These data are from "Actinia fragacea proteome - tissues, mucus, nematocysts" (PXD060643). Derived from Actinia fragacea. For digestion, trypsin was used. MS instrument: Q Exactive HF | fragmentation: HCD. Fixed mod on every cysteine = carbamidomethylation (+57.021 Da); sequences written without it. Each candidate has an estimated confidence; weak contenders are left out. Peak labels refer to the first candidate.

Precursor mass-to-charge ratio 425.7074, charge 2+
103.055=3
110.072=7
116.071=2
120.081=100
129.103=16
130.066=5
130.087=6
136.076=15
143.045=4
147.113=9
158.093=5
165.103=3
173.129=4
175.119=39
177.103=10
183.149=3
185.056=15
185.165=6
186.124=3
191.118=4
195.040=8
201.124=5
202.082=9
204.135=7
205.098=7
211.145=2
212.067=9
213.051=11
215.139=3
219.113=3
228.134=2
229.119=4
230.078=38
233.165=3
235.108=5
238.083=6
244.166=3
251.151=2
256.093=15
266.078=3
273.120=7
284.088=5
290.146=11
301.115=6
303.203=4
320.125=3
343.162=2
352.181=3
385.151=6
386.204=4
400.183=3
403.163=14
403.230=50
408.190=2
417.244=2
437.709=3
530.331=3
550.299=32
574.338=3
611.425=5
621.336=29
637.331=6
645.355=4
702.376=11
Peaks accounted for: 175.119 -> y1, 403.230 -> y3, 550.299 -> y4, 621.336 -> y5, 230.078 -> b2, 301.115 -> b3, 158.093 -> y1-NH3, 386.204 -> y3-NH3, 212.067 -> b2-H2O, 213.051 -> b2-NH3, 284.088 -> b3-NH3, 202.082 -> a2, 273.120 -> a3, 191.118 -> int AF-CO, 201.124 -> int DL-CO, 219.113 -> int AF, 229.119 -> int DL, 120.081 -> Imm-F
First choice: NDAFDLR
Certainty: 60%
Close rivals: NDAFLDR (confidence 25%)
Two adjacent residues could be the other way round.
Neutral mass: 849.400 Da